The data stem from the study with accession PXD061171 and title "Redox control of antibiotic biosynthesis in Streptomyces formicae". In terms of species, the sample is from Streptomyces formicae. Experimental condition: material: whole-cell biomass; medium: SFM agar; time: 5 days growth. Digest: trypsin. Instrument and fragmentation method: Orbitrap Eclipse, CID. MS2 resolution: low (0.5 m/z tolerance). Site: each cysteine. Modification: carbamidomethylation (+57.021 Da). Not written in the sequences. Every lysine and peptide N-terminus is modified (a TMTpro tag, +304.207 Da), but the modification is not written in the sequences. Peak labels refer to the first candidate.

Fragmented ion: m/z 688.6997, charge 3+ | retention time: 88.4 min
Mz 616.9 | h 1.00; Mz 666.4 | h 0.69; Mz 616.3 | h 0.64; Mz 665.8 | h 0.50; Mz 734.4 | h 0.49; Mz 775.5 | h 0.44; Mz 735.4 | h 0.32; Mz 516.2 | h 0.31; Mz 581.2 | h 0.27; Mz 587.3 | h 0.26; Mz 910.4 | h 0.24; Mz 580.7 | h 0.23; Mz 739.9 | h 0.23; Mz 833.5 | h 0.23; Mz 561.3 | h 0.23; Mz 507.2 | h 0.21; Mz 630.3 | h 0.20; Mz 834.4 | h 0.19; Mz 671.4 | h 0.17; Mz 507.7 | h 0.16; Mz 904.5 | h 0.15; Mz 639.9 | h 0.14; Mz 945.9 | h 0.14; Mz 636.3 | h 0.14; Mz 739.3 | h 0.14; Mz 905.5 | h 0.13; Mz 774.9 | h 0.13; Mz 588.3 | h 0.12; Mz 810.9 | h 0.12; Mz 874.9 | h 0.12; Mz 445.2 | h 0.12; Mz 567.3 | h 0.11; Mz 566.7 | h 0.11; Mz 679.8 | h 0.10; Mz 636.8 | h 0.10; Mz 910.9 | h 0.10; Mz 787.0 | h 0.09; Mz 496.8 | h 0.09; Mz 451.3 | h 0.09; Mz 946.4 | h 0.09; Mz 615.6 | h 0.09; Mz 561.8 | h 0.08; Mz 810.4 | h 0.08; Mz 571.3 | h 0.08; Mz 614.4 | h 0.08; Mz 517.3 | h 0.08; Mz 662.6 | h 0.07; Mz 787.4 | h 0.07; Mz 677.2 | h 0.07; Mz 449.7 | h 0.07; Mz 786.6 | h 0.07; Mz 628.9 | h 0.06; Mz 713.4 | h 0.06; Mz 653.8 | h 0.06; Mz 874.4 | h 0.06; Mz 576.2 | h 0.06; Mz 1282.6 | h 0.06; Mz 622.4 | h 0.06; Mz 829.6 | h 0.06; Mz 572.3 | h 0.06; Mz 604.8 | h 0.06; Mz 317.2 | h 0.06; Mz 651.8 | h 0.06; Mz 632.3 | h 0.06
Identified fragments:
| m/z | ion |
|---|---|
| 317.2 | y3 +AAR |
| 445.2 | y4 +Q |
| 516.2 | y5 +A |
| 587.3 | y6 +A |
| 734.4 | y7 +F |
| 833.5 | y8 +V |
| 904.5 | y9 +A |
| 571.3 | b2 +EH |
| 449.7 | b5^2+ +LVD |
| 507.2 | b6^2+ +D |
| 580.7 | b7^2+ +F |
| 616.3 | b8^2+ +A |
| 665.8 | b9^2+ +V |
| 739.9 | b10^2+ +F |
| 774.9 | b11^2+ +A |
| 810.9 | b12^2+ +A |
| 874.9 | b13^2+ +Q |
| 910.4 | b14^2+ +A |
| 945.9 | b15^2+ +A |
| 632.3 | y12-H2O^2+ |
| 517.3 | y5 isotope |
| 588.3 | y6 isotope |
Proposed peptide: EHLVDDFAVFAAQAAR (confidence 99%)
Chemical formula: C87[13C]7H143N23[15N]2O27
Intensity explained: 42%
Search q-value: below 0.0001